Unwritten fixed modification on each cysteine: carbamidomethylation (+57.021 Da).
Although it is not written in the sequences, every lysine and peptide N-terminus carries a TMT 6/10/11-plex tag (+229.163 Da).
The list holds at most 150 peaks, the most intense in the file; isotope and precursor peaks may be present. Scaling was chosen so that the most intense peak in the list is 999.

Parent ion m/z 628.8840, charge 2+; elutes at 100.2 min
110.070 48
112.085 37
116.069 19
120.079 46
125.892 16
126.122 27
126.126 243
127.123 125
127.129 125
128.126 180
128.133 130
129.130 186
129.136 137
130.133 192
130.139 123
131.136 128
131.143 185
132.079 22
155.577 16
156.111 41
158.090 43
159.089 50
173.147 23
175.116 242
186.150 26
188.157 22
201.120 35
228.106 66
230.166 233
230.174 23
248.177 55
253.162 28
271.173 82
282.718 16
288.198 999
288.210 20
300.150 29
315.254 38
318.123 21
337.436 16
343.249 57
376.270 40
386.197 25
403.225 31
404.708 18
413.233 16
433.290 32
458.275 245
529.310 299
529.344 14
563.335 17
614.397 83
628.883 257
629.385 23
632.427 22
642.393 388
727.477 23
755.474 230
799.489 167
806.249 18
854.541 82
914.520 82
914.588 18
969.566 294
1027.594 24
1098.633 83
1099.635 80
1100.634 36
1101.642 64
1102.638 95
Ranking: {"LDAILVDLR": "99%"}
Molecular formula: C54[13C]4H102N13[15N]O16 | Calculated monoisotopic mass: 1255.7703 Da | Mass error: -13.4 ppm | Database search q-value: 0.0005 | Source protein: Beta-1,3-galactosyltransferase 6 (B3galt6, Q91Z92) | Position in protein: 159-167 | Taxon: Mus musculus | Precursor neutral mass: 1255.753 Da | Stretches of unproven order: none
Fragment annotation: 288.198 y2, 642.393 b4, 529.310 b3, 969.566 b7, 628.883 precursor^2+, 458.275 b2, 126.126 tag reporter, 175.116 y1, 230.166 tag ion, 755.474 b5, 130.133 tag reporter, 129.130 tag reporter, 131.143 tag reporter, 128.126 tag reporter, 799.489 y7, 129.136 tag reporter, 128.133 tag reporter, 131.136 tag reporter, 127.123 tag reporter, 127.129 tag reporter, 130.139 tag reporter, 614.397 a4, 914.520 y8, 854.541 b6, 271.173 y2-17, 343.249 b1, 158.090 y1-17, 315.254 a1, 112.085 immonium R-17, 403.225 y3, 300.150 int DAI, 126.122 tag reporter, 386.197 y3-17, 629.385 precursor^2+ M+1, 727.477 a5, 413.233 int DAIL

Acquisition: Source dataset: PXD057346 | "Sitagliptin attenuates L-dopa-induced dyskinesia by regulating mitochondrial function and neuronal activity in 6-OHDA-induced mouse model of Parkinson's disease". The sample analysed here came from Mus musculus. The study tests whether sitagliptin, an antidiabetic drug, reduces L-dopa-induced dyskinesia in a mouse model of Parkinson's disease made by unilateral 6-OHDA lesion. Lesioned mice received L-dopa with vehicle or with sitagliptin for 11 days, and striatal proteomes were compared by TMT 11-plex labelling with high-pH fractionation. Experimental condition: run type: fraction series; material: striatum; mixed conditions: vehicle + L-dopa and sitagliptin + L-dopa; fraction: fraction 11. The proteins had been digested by trypsin. Spectra were recorded on Orbitrap Exploris 240 using HCD fragmentation.